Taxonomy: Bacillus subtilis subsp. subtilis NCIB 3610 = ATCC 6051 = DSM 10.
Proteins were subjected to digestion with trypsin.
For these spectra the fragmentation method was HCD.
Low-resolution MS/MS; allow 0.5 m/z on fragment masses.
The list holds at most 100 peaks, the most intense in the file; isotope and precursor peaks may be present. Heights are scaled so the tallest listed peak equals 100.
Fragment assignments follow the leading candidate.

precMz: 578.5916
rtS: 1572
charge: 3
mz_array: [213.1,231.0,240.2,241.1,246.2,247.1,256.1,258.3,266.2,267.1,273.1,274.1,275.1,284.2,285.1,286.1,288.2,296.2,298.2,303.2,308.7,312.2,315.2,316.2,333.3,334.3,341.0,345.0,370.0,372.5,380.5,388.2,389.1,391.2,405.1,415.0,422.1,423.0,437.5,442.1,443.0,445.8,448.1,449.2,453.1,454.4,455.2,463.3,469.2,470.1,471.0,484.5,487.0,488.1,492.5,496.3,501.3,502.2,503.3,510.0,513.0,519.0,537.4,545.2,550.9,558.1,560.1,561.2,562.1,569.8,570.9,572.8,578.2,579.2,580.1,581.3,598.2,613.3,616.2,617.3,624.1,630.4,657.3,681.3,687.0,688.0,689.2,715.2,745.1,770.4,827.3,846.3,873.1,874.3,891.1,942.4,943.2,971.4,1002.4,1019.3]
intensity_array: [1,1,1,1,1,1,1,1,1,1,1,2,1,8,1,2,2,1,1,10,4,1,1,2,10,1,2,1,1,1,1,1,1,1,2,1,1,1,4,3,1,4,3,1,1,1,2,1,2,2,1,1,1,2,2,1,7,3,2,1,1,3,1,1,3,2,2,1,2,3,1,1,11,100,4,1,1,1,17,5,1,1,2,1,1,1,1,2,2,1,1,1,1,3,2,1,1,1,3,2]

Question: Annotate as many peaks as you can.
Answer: 333.3 -> y2 +WK | 448.1 -> y3 +D | 519.0 -> y4 +A | 616.2 -> y5 +P | 308.7 -> y5^2+ | 715.2 -> y6 +V | 487.0 -> y8^2+ +EQ | 891.1 -> b7 | 1019.3 -> b8 +Q | 560.1 -> b9^2+ +V | 316.2 -> y2-17 | 558.1 -> b4-18 | 745.1 -> b6-17 | 449.2 -> y3 isotope | 617.3 -> y5 isotope

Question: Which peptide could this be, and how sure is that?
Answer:
1) QYM(ox)HEGEQVPADWK (0.99)

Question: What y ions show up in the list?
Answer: y2, y3, y4, y5, y6 and y8.

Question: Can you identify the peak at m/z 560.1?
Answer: m/z 560.1 is identified as b9^2+, representing the first 9 residues (QYMHEGEQV), charge 2+.